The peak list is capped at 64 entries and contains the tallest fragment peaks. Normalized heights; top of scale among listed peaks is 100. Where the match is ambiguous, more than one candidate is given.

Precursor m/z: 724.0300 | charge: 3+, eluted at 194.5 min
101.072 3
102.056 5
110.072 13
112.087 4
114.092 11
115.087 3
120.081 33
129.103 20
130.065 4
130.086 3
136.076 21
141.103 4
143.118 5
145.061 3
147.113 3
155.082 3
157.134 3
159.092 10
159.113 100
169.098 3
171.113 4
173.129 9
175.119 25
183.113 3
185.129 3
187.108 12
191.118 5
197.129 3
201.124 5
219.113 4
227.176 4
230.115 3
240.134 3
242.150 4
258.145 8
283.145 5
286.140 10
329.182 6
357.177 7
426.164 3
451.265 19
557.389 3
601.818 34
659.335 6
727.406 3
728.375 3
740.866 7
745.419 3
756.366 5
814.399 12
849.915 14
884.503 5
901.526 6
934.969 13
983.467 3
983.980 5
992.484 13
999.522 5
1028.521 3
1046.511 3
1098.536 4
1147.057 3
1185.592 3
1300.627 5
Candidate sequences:
- SVNGLAFYDWDNTELIRR via the M+1 peak (45%)
- SVN(deam)GLAFYDWDNTELIRR (40%)
Deamidation and a 13C precursor both add about 1 Da.
From protein: Coatomer subunit beta' (COPB2, P35606)
Observed mass: 2169.068 Da (M+1 peak)
What each peak is for the first candidate: E immonium at 102.056 | R-NH3 immonium at 112.087 | F immonium at 120.081 | Y immonium at 136.076 | GL-CO internal at 143.118 | LA-CO internal at 157.134 | W immonium at 159.092 | a2 at 159.113 | b2-H2O at 169.098 | GL internal at 171.113 | y1 at 175.119 | LA internal at 185.129 | b2 at 187.108 | AF-CO internal at 191.118 | AF internal at 219.113 | LI internal at 227.176 | GLA internal at 242.150 | FYD internal at 426.164 | y7++ at 451.265 | y4 at 557.389 | y9++ at 601.818 | y10++ at 659.335 | y11++ at 740.866 | y12++ at 814.399 | y13++ at 849.915 | y7-NH3 at 884.503 | y7 at 901.526 | y15++ at 934.969 | y8-NH3 at 999.522 | y9-NH3 at 1185.592 | y10-NH3 at 1300.627

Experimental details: Source organism: Homo sapiens. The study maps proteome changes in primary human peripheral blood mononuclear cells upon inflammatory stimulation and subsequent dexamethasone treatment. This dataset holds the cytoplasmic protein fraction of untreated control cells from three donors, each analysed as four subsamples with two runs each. Recorded for this sample: material: peripheral blood mononuclear cells; treatment: untreated control; extract: cytoplasmic proteins; method: LC-MS/MS, Q Exactive. Proteolytic enzyme: trypsin. Method used for fragmentation: HCD.